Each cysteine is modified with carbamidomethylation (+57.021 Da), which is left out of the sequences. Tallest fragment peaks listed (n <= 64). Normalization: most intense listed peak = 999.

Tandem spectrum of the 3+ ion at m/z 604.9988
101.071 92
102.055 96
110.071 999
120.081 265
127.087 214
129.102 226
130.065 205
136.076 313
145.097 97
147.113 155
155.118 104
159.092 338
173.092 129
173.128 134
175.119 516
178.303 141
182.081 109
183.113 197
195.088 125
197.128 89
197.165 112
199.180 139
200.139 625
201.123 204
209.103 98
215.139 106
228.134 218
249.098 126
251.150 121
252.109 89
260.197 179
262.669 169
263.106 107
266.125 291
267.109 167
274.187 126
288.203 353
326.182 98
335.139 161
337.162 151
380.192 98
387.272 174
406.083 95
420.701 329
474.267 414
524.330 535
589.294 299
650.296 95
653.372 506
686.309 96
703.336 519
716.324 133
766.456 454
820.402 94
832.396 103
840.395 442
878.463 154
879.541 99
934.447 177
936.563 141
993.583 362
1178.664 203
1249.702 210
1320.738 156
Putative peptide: NLAGHAAGQGGLLEHLVR
ID confidence: near certain, 99%
Other candidates: none
Chemical formula: C78H129N27O23
Theoretical neutral mass: 1811.9755 Da
Precursor mass error: -0.5 ppm
Cleavages seen: 13 of 17
Protein match: Aldose 1-epimerase (O3P69_010438, A0AAW0TVN7)
Observed mass: 1811.975 Da
Peptide ends: one end was not made by the enzyme
Order not fixed by the main ion series: N1-L2, A3-H5, G8-Q9
Assigned peaks: 101.07 Q immonium | 102.06 E immonium | 110.07 H immonium | 175.12 y1 | 195.09 int. GH | 200.14 a2 | 209.10 int. HA | 228.13 b2 | 249.10 int. EH-H2O | 251.15 int. HL | 262.67 y4^2 | 266.13 int. AGH | 267.11 int. EH | 274.19 y2 | 337.16 int. AGHA | 380.19 int. LEH | 387.27 y3 | 524.33 y4 | 653.37 y5 | 766.46 y6 | 820.40 b9 | 879.54 y7 | 934.45 b11 | 936.56 y8 | 993.58 y9 | 1178.66 y11 | 1249.70 y12 | 1320.74 y13

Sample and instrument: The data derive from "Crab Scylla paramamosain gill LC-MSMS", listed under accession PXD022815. Derived from Scylla paramamosain. Gill proteins extracted with 8 M urea and sonication, cleaned up, separated by SDS-PAGE in five fractions, in-gel trypsin digestion, fractions pooled; C18 nanoLC with 194 min gradient on Orbitrap Fusion Lumos, DDA HCD; MaxQuant LFQ. Protein cleavage by trypsin. Mass spectrometer: Orbitrap Fusion Lumos. Fragmentation method: HCD.